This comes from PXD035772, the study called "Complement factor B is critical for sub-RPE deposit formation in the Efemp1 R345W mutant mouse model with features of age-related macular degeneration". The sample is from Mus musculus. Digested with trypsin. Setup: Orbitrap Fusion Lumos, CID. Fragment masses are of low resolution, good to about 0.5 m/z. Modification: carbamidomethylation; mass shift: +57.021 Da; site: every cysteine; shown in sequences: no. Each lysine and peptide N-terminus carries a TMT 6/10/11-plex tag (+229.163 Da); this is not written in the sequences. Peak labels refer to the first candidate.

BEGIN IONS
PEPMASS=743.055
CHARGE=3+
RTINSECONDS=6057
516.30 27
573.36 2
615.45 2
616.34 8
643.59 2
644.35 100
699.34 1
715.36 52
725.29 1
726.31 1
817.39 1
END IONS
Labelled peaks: y3-NH3+ (615.45)
Potential peptides:
1) VTEDAGAGSM(+15.99)FVGGAQQK (0.60)
Observed mass: 2226.143 Da